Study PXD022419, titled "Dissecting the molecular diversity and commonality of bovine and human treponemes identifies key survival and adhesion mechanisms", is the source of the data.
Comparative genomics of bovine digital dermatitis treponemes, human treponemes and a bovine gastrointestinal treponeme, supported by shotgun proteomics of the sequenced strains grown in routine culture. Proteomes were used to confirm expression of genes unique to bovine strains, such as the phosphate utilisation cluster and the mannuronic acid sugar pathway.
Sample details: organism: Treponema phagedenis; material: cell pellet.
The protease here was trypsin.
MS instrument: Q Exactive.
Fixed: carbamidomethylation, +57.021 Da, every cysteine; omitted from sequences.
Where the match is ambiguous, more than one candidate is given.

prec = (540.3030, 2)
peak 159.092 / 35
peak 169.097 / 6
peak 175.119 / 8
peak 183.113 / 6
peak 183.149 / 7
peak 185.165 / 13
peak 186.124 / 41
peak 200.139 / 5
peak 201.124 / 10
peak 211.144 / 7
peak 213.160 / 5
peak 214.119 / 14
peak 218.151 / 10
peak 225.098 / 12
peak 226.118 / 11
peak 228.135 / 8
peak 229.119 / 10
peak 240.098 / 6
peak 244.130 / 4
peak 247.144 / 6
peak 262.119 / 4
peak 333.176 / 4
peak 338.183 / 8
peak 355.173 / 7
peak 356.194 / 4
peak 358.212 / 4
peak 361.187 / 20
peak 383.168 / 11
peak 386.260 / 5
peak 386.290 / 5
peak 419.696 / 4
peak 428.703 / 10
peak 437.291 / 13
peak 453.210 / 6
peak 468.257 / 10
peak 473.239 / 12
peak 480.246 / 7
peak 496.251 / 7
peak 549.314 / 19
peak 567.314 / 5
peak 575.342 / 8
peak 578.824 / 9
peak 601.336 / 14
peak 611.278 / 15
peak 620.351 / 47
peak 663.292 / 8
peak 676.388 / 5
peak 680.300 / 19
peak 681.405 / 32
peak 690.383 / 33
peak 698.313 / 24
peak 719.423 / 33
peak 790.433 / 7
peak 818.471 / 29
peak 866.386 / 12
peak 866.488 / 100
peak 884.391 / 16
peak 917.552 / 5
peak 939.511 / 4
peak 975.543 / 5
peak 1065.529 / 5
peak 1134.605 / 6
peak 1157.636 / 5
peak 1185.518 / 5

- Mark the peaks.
  y1 +R = 175.119 | y5 = 549.314 | y6 +A = 620.351 | y7 +V = 719.423 | y8 +F = 866.488 | b2 +NV = 214.119 | b3 +F = 361.187 | a2 = 186.124 | internal-VAG = 228.135

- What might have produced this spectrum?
  NVFVAGFIGR
Est. probability: 0.99
Other possibilities: nothing close
Another precursor seems to contribute: SASHIDSWVQQVKPIFDKA (4+, m/z 539.79): y2 = 218.151 | y3 = 333.176 | b4 = 383.168 | y4 = 480.246 | b5 = 496.251 | b6 = 611.278 | y6 = 690.383 | b7 = 698.313 | y7 = 818.471 | b8 = 884.391 | y8 = 917.552